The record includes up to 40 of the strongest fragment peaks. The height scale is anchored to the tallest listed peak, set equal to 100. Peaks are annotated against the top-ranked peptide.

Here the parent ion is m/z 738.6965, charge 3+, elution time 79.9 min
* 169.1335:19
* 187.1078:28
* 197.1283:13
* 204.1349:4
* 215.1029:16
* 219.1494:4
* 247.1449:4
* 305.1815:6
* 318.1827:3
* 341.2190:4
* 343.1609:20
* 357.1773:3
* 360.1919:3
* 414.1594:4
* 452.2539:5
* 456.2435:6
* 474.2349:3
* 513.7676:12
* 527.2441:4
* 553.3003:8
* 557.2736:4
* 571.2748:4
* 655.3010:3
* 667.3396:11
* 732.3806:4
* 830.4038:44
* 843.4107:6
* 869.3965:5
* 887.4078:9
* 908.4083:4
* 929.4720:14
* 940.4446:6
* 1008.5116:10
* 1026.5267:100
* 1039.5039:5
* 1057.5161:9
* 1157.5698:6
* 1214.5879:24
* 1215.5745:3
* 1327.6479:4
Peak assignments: int PV-CO = 169.1335 | a2 = 187.1078 | int PV = 197.1283 | y2 = 204.1349 | b2 = 215.1029 | y3 = 305.1815 | int VQI = 341.2190 | b3 = 343.1609 | int QID = 357.1773 | int PVY = 360.1919 | y4 = 452.2539 | b4 = 456.2435 | int PVYN = 474.2349 | y9^2+ = 513.7676 | y5 = 553.3003 | b5 = 571.2748 | y6 = 667.3396 | y7 = 830.4038 | b8-H2O = 869.3965 | b8 = 887.4078 | y8 = 929.4720 | y9-H2O = 1008.5116 | y9 = 1026.5267 | b10-H2O = 1039.5039 | b10 = 1057.5161 | y10 = 1157.5698 | y11 = 1214.5879
Match: DVQIDSQTLGMPVYNTFTGK (confident, 99%)
Modified residues: none
Formula: C97H152N24O33S
Monoisotopic mass: 2213.0674 Da
Backbone bonds with an ion: 15 of 19
Protein match: Fatty acid synthase subunit beta (SMACR_00840, A0A8S8ZKQ6)
Organism: Sordaria macrospora
Residues the ladder does not order: D1-V2, S6-T8, G19-K20

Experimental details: Derived from Sordaria macrospora. Recorded for this sample: strain: R19027 (wild type); genotype: wild type; genome: PRJNA391581; material: mycelium; time: 7 days; medium: BMM liquid medium; method: trypsin digestion, pH 8. For digestion, trypsin was used.